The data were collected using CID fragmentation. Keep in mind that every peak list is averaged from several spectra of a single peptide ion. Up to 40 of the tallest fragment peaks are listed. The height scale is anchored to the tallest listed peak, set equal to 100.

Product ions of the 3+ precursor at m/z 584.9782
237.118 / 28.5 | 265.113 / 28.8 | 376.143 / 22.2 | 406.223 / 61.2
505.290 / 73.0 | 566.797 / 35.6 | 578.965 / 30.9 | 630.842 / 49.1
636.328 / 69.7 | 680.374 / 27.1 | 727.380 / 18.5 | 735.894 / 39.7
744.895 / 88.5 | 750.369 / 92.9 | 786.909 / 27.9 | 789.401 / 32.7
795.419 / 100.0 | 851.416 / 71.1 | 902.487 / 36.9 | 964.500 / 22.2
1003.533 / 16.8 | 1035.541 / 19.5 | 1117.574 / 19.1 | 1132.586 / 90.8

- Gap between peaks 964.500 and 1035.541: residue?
  The distance between the peaks is 71.041, which fits the residue mass of alanine (A), 71.037.

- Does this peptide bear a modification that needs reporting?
  No, there is none to report.

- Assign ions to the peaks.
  {"a_2": 237.12, "b_2": 265.11, "b_3-H2O": 376.14, "y_4": 406.22, "y_5": 505.29, "y_11++": 566.80, "precursor-H2O+++": 578.97, "y_12++": 630.84, "y_6": 636.33, "y_13++": 680.37, "y_14-H2O++": 735.89, "y_14++": 744.90, "y_7": 750.37, "y_15-NH3++": 786.91, "b_7": 789.40, "y_15++": 795.42, "y_8": 851.42, "b_8": 902.49, "y_9": 964.50, "b_9": 1003.53, "y_10": 1035.54, "b_10": 1117.57, "y_11": 1132.59}

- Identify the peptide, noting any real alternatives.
  YTEVKPALTNMVSATK (99%)